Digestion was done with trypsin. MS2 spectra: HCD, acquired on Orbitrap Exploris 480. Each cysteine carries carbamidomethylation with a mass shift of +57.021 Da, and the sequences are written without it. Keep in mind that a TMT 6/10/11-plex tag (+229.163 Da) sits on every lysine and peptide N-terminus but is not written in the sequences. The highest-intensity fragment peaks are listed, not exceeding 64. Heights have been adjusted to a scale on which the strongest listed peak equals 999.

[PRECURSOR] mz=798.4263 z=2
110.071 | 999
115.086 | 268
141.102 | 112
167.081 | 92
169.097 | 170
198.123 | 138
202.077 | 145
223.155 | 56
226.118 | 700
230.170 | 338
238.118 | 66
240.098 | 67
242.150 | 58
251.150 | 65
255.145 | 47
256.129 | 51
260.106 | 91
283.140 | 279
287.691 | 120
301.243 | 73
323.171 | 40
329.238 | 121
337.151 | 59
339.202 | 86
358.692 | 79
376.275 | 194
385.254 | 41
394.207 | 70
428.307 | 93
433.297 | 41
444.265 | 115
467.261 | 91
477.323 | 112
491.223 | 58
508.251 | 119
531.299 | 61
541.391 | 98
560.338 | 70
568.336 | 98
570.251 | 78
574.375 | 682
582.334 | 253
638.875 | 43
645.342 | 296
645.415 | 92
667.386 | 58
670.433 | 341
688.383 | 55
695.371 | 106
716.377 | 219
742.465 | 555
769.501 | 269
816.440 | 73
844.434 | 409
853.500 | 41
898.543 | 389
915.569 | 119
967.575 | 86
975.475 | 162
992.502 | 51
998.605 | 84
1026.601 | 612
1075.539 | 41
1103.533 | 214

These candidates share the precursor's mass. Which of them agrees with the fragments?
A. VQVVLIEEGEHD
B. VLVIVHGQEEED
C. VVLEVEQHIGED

It is C, VVLEVEQHIGED.

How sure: secure
Matched peaks: {"immonium H": 110.071, "cleaved tag": 230.170, "a1": 301.243, "b1": 329.238, "b2": 428.307, "int. EQHI": 508.251, "b3": 541.391, "y5": 570.251, "b8++": 582.334, "b9++": 638.875, "b10++": 667.386, "b4": 670.433, "b5": 769.501, "b6": 898.543, "a7": 998.605, "b7": 1026.601}